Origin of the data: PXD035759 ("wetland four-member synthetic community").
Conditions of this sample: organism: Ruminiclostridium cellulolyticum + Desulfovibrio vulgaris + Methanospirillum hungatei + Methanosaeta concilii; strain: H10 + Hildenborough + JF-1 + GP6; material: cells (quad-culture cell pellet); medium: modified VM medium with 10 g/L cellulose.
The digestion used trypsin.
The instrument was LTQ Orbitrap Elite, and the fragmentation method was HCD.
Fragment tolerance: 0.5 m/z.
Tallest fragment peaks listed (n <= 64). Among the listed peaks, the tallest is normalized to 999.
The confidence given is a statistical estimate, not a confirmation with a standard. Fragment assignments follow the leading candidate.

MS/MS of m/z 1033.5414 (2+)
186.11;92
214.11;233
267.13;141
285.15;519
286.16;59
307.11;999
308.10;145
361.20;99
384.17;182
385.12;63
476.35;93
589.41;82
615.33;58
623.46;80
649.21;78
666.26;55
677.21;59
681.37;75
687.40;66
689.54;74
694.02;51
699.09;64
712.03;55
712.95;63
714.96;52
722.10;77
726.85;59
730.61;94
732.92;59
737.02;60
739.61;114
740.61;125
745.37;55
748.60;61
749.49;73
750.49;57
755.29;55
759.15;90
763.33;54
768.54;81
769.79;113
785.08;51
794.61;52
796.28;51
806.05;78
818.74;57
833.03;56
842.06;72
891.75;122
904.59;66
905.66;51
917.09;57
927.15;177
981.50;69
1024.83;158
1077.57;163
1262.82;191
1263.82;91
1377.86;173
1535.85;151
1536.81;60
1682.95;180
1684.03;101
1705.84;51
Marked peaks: 361.20 = y3 +TIK, 476.35 = y4 +D, 589.41 = y5 +I, 818.74 = y8 +GTA, 1077.57 = y11 +GTT, 1262.82 = y13 +GK, 1377.86 = y14 +N(+0.98), 1535.85 = y16 +GT, 768.54 = y16^2+, 1682.95 = y17 +F, 842.06 = y17^2+, 891.75 = y18^2+ +V, 927.15 = y19^2+ +A, 214.11 = b2 +NV, 285.15 = b3 +A, 384.17 = b4 +V, 739.61 = b16^2+, 1705.84 = b18 +ID, 833.03 = y17-H2O^2+, 267.13 = b3-H2O, 186.11 = a2, 1024.83 = prec-H2O^2+, 385.12 = b4 M+1, 1263.82 = y13 M+1, 1536.81 = y16 M+1, 1684.03 = y17 M+1
Proposed peptide: NVAVFGTN(+0.98)GKGTTGTAIDTIK
Confidence: very likely, 95%
Other possibilities: none
PTMs: deamidation on N8 | Chemical formula: C89H148N24O32 | Calculated monoisotopic mass: 2065.0691 Da | Intensity explained: 50% | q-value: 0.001 | Species: Ruminiclostridium cellulolyticum | Observed mass: 2065.068 Da | Residues the ladder does not order: N1-V2, G6-T7, G9-K10, G11-T13, G14-A16, T19-K21